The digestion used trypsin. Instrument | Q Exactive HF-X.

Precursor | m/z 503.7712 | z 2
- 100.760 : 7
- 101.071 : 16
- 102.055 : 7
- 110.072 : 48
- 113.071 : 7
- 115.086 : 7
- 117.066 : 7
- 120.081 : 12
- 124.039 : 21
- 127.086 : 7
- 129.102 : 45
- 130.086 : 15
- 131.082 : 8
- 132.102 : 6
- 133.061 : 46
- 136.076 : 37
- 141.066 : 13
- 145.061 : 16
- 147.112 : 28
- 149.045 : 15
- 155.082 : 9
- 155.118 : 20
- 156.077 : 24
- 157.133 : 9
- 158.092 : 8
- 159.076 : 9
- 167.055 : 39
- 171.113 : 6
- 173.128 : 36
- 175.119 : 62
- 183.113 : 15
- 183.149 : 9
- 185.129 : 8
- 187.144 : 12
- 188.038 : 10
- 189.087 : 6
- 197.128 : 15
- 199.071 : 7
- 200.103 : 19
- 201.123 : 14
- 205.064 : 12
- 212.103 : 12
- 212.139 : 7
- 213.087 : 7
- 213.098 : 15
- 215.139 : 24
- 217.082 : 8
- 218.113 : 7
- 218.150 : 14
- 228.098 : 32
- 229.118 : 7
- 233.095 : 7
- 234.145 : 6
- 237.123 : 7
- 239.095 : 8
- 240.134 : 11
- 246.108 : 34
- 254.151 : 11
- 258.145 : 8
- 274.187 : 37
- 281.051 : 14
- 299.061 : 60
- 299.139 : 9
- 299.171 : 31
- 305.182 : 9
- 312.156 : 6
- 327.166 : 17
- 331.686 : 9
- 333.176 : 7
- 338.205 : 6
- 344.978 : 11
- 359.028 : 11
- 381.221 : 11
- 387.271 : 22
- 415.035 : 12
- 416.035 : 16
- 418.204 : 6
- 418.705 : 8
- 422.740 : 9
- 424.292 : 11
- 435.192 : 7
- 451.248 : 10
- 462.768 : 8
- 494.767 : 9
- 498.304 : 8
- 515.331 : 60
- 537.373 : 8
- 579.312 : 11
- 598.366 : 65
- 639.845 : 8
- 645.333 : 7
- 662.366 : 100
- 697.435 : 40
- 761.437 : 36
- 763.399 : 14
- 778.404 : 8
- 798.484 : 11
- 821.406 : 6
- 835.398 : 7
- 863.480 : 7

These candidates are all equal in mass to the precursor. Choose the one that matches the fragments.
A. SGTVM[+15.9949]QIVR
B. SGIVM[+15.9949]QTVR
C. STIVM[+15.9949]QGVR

Select A (SGTVM[+15.9949]QIVR).

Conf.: 99%
Ions assigned:
ion	m/z
imm. Q	101.071
a2	117.066
b2	145.061
y1-17	158.092
y1	175.119
a3	218.113
b3-18	228.098
int(GTV-18)	240.134
b3	246.108
int(GTV)	258.145
y2	274.187
b4-18	327.166
y5(2+)	331.686
y6(2+)	381.221
y3	387.271
y7-18(2+)	422.740
y8-18(2+)	451.248
parent-18(2+)	494.767
y4-17	498.304
y4	515.331
y5-64	598.366
y5-17	645.333
y5	662.366
y6-64	697.435
y6	761.437
y7-64	798.484